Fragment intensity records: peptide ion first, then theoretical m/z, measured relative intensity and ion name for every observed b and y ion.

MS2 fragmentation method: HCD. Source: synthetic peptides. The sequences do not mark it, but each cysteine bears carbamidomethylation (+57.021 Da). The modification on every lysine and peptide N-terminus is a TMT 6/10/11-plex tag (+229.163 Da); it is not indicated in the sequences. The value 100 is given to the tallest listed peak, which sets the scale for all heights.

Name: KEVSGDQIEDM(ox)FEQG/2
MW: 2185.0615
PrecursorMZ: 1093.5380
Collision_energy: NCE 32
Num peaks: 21
204.098 7 y2
333.140 2 y3
480.209 1 y4
587.428 8 b1
601.843 31 b7²⁺
658.385 19 b8²⁺
716.471 10 b2
722.906 23 b9²⁺
780.419 100 b10²⁺
815.539 9 b3
853.937 26 b11²⁺
902.571 5 b4
927.471 9 b12²⁺
959.593 2 b5
991.993 11 b13²⁺
1056.022 3 b14²⁺
1074.620 21 b6
1202.678 14 b7
1315.762 8 b8
1444.805 6 b9
1559.832 6 b10

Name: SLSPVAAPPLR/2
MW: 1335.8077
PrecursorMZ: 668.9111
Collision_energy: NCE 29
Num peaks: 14
175.119 58 y1
317.202 51 b1
385.256 4 y3
430.286 67 b2
482.309 54 y4
517.318 94 b3
553.346 13 y5
624.383 14 y6
713.440 21 b5
784.477 42 b6
820.504 69 y8
855.514 100 b7
907.536 43 y9
1020.620 22 y10

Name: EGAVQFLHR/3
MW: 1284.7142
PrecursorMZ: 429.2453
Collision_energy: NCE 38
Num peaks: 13
156.593 4 y2²⁺
175.119 27 y1
213.135 2 y3²⁺
312.178 20 y2
359.213 6 b1
416.234 35 b2
425.262 20 y3
487.271 100 b3
572.330 27 y4
586.340 26 b4
700.389 10 y5
714.398 8 b5
861.467 1 b6

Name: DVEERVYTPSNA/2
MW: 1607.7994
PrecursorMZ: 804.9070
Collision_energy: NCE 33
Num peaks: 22
204.098 32 y2
291.130 17 y3
345.197 100 b1
388.183 88 y4
444.266 32 b2
479.264 10 b6²⁺
489.230 16 y5
560.795 24 b7²⁺
573.308 60 b3
611.319 31 b8²⁺
659.846 5 b9²⁺
702.351 25 b4
703.362 26 b10²⁺
760.383 43 b11²⁺
858.452 9 b5
907.463 16 y8
957.520 3 b6
1036.506 23 y9
1120.584 7 b7
1165.548 9 y10
1221.631 11 b8
1264.617 31 y11

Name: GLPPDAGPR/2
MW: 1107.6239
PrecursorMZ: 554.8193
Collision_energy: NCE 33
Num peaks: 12
175.119 3 y1
272.172 1 y2
287.192 7 b1
329.193 2 y3
400.230 100 y4
400.276 29 b2
497.328 2 b3
612.310 1 y6
709.408 63 b5
780.445 4 b6
822.447 1 y8
837.467 5 b7

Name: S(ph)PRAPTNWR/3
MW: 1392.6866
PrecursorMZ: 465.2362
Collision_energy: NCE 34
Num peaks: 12
175.119 7 y1
325.665 16 b3²⁺
337.174 4 y5²⁺
361.183 3 b4²⁺
397.169 26 b1
450.744 1 y7²⁺
475.241 2 y3
499.270 100 y8²⁺
517.255 3 b7²⁺
576.289 3 y4
673.342 12 y5
744.379 12 y6

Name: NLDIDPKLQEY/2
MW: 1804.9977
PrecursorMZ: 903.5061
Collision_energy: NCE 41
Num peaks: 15
182.081 2 y1
344.213 49 b1
457.297 17 b2
572.324 100 b3
627.877 11 b7²⁺
684.419 6 b8²⁺
685.408 13 b4
748.448 3 b9²⁺
800.435 82 b5
812.969 1 b10²⁺
897.488 1 b6
909.524 5 y5
1006.577 42 y6
1121.604 2 y7
1234.688 1 y8

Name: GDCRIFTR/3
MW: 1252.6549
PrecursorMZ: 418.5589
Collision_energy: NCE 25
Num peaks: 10
175.119 5 y1
276.167 1 y2
359.679 3 b4²⁺
402.219 61 b2
416.221 1 b5²⁺
423.235 4 y3
426.729 100 y6²⁺
489.755 1 b6²⁺
536.319 5 y4
540.279 2 b7²⁺